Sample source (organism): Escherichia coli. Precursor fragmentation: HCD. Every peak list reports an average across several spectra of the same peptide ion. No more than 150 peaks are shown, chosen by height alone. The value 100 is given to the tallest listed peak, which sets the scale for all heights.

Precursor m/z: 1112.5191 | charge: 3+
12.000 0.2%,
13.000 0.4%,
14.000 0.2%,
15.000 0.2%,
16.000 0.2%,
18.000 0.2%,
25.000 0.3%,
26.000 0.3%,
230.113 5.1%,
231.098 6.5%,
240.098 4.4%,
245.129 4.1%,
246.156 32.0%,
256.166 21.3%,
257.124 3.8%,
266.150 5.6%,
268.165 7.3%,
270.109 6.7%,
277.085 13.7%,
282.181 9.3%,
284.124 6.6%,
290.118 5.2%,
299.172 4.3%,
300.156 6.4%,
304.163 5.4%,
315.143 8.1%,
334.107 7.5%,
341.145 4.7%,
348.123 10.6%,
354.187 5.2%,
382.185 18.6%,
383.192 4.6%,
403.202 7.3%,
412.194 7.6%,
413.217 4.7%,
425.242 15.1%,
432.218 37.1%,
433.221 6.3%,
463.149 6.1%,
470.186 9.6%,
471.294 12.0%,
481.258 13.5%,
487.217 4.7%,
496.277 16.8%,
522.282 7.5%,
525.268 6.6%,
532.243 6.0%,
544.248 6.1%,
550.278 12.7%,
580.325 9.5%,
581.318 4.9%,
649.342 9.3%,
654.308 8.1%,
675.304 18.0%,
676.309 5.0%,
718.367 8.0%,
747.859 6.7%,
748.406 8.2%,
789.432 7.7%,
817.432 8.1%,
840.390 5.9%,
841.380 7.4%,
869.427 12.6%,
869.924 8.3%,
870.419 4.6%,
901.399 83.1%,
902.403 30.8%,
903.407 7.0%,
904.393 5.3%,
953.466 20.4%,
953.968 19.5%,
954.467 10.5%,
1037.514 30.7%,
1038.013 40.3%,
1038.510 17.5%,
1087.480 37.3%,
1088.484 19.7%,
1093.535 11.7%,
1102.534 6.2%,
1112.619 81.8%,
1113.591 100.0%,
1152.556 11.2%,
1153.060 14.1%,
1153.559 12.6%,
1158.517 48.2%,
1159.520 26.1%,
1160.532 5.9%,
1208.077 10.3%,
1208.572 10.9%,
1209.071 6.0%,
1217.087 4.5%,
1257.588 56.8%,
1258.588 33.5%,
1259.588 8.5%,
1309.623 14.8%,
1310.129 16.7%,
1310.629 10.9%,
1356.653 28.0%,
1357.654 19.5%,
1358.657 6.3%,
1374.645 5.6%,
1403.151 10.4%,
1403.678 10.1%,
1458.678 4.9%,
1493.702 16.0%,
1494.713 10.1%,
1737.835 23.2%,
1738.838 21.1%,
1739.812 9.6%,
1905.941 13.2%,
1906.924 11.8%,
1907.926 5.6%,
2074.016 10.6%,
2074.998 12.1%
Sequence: LAAM(+15.99)EGEWQTEPAPAPFHVVAWPEQDQER [99%]
PTMs: oxidation on M4
Elemental formula: C149H215N39O47S
Theoretical neutral mass: 3334.5353 Da
Matched intensity: 71%
Bond coverage: 18 of 28
Protein's organism: Escherichia coli
Order not shown by the fragments: L1-A3, G6-E7, T10-E11, P12-A13, P14-A15, P16-F17, P23-E24, Q25-D26, E28-R29
Assigned peaks:
| m/z | ion |
|---|---|
| 230.113 | int QT |
| 231.098 | int TE |
| 245.129 | int PF |
| 256.166 | b3 |
| 266.150 | int PAP |
| 277.085 | int M(+15.99)E |
| 290.118 | int AAM(+15.99) |
| 304.163 | y2 |
| 315.143 | int WQ |
| 334.107 | int M(+15.99)EG |
| 348.123 | int AM(+15.99)E |
| 382.185 | int PFH |
| 383.192 | int PFH 13C |
| 403.202 | b4 |
| 413.217 | int PAPF |
| 432.218 | y3 |
| 433.221 | y3 13C |
| 463.149 | int M(+15.99)EGE |
| 470.186 | int PEQD |
| 481.258 | int PFHV |
| 525.268 | b6-CH4SO |
| 532.243 | b5 |
| 544.248 | y8++ |
| 550.278 | int PAPFH |
| 580.325 | int PFHVV |
| 581.318 | int PFHVV 13C |
| 649.342 | int PAPFHV |
| 654.308 | b7-CH4SO |
| 675.304 | y5 |
| 676.309 | y5 13C |
| 840.390 | b8-CH4SO |
| 869.427 | y14++ |
| 869.924 | y14++ 13C |
| 870.419 | y14++ 13C2 |
| 901.399 | y7 |
| 902.403 | y7 13C |
| 903.407 | y7 13C2 |
| 904.393 | b8 |
| 953.466 | y16++ |
| 953.968 | y16++ 13C |
| 954.467 | y16++ 13C2 |
| 1037.514 | y18++ |
| 1038.013 | y18++ 13C |
| 1038.510 | y18++ 13C2 |
| 1087.480 | y8 |
| 1088.484 | y8 13C |
| 1152.556 | y20++ |
| 1153.060 | y20++ 13C |
| 1153.559 | y20++ 13C2 |
| 1158.517 | y9 |
| 1159.520 | y9 13C |
| 1160.532 | y9 13C2 |
| 1208.077 | y21-NH3++ |
| 1208.572 | y21-NH3++ 13C |
| 1209.071 | y21-NH3++ 13C2 |
| 1257.588 | y10 |
| 1258.588 | y10 13C |
| 1259.588 | y10 13C2 |
| 1309.623 | y22++ |
| 1310.129 | y22++ 13C |
| 1310.629 | y22++ 13C2 |
| 1356.653 | y11 |
| 1357.654 | y11 13C |
| 1358.657 | y11 13C2 |
| 1458.678 | y25-NH3++ |
| 1493.702 | y12 |
| 1494.713 | y12 13C |
| 1737.835 | y14 |
| 1738.838 | y14 13C |
| 1905.941 | y16 |
| 1906.924 | y16 13C |
| 1907.926 | y16 13C2 |
| 2074.016 | y18 |
| 2074.998 | y18 13C |